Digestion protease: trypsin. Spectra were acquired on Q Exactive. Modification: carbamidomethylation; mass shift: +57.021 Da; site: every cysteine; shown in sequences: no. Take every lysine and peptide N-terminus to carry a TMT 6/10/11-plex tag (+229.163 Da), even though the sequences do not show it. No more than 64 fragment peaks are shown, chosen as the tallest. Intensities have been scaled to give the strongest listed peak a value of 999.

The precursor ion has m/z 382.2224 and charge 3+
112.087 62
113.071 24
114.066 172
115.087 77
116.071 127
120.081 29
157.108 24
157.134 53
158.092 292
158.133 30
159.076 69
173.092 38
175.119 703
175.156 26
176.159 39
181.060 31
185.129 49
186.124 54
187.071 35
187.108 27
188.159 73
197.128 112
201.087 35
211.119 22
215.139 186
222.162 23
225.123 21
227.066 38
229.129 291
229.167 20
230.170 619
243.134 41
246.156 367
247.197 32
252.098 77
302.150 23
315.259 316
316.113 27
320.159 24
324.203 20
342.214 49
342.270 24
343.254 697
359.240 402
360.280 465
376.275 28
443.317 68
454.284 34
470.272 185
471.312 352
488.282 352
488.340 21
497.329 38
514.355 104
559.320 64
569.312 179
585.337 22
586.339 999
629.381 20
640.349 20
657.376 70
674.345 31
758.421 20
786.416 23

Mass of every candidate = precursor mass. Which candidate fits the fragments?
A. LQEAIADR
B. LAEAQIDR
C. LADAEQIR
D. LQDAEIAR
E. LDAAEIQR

D (LQDAEIAR). The b and y ions that match come to 4 for A, 2 for B, 2 for C, 11 for D and 2 for E.

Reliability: confident
Assignments: 175.119 = y1 | 246.156 = y2 | 359.240 = y3 | 488.282 = y4 | 559.320 = y5 | 674.345 = y6 | 343.254 = b1 | 471.312 = b2 | 586.339 = b3 | 657.376 = b4 | 786.416 = b5 | 157.108 = y1-H2O | 158.092 = y1-NH3 | 229.129 = y2-NH3 | 342.214 = y3-NH3 | 470.272 = y4-H2O | 454.284 = b2-NH3 | 569.312 = b3-NH3 | 640.349 = b4-NH3 | 315.259 = a1 | 443.317 = a2 | 629.381 = a4 | 758.421 = a5 | 157.134 = int IA-CO | 159.076 = int DA-CO | 173.092 = int AE-CO | 185.129 = int IA | 187.071 = int DA | 201.087 = int AE | 215.139 = int EI-CO | 225.123 = int EI-H2O | 243.134 = int EI | 316.113 = int DAE | 112.087 = immonium R-NH3 | 230.170 = cleaved tag